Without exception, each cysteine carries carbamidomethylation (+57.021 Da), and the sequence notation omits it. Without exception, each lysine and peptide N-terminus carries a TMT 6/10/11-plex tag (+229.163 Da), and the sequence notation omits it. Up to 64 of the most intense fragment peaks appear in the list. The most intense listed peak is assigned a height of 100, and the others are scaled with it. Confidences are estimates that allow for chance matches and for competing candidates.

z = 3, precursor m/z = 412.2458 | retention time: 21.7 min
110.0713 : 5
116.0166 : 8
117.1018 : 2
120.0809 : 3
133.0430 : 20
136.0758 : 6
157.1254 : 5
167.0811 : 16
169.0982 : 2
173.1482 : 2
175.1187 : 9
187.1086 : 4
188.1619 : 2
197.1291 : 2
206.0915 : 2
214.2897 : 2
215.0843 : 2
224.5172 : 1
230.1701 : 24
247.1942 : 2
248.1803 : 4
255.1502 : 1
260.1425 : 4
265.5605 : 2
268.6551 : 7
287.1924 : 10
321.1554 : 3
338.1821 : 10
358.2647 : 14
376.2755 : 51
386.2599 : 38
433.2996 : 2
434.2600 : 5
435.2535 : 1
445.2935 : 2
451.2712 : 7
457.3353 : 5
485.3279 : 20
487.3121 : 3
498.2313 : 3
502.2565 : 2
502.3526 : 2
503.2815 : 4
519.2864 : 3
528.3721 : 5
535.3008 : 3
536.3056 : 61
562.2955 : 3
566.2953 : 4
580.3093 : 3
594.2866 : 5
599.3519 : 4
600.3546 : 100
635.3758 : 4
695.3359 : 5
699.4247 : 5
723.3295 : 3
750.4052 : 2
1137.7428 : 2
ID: GVVDVCK
Estimated confidence: confident
Mods: only the fixed ones; Calculated monoisotopic mass: 1233.7157 Da; Intensity explained: 69%; Bonds covered: 6 of 6; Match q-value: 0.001; Taxon: Homo sapiens; Peptide ends: one end was not made by the enzyme
Ion assignments: imm. C(cam) at 133.0430; intact tag at 230.1701; y2-17^2 at 260.1425; y2^2 at 268.6551; b1 at 287.1924; a2 at 358.2647; y1 at 376.2755; b2 at 386.2599; a3 at 457.3353; b3 at 485.3279; y2 at 536.3056; b4 at 600.3546; y3 at 635.3758; b5 at 699.4247; y4 at 750.4052

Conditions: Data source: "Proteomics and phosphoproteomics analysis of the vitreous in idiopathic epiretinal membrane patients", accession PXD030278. The sample was taken from Homo sapiens. The sample: material: vitreous humor. Digest: trypsin. MS/MS on Orbitrap Exploris 480, fragmentation by HCD.